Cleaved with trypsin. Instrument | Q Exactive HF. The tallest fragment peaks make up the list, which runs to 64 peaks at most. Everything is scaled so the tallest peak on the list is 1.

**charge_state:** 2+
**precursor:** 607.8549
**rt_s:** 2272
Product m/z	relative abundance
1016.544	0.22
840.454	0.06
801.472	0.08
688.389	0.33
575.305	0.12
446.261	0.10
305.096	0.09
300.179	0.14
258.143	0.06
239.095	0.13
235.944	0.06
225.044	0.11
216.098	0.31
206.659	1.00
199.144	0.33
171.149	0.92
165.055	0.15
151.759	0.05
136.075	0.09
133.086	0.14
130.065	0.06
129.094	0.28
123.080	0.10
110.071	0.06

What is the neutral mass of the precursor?
Applying (m/z − 1.00728) × 2 yields 1213.695 Da.

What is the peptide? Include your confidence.
VVTNIIEGLEK
Confidence: 0.99

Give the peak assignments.
a(2) at 171.149; b(2) at 199.144; internal TN at 216.098; y(2)-18 at 258.143; y(4) at 446.261; y(5) at 575.305; y(6) at 688.389; y(7) at 801.472

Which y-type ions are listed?
y4, y5, y6 and y7.

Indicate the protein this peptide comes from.
Oxidoreductase (PF0276, Q8U421), residues 377 to 387.

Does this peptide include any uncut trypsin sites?
No missed sites.

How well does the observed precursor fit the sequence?
Error in ppm: +2.8 (calculated m/z 607.8532).